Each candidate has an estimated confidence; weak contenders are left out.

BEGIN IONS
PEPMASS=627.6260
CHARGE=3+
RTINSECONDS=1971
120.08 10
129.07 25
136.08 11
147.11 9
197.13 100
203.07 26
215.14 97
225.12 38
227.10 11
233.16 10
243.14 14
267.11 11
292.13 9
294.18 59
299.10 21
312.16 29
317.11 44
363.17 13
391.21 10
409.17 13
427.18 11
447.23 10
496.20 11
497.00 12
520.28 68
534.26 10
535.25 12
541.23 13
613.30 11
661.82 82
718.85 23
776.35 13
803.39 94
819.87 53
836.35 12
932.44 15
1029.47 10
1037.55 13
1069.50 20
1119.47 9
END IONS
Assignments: 147.11 [y1], 294.18 [y2], 520.28 [y4], 803.39 [y7], 932.44 [y8], 1069.50 [y9], 535.25 [y9^2+], 613.30 [y11^2+], 661.82 [y12^2+], 718.85 [y13^2+], 776.35 [y14^2+], 819.87 [y15^2+], 243.14 [b2], 225.12 [b2-H2O], 312.16 [b3-H2O], 427.18 [b4-H2O], 541.23 [b5-H2O], 215.14 [a2], 203.07 [internal SD], 227.10 [internal EP], 267.11 [internal HE], 299.10 [internal SDN-H2O], 317.11 [internal SDN], 391.21 [internal PGVH], 120.08 [immonium F]
Assignment: EISDNPGVHEPGEPEFK
ID confidence: likely, 70%
Alternative assignments: ELSDNPGVHEPGEPEFK (unlikely, 30%)

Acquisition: The sample derives from Homo sapiens. Tandem mass spectra were obtained by HCD.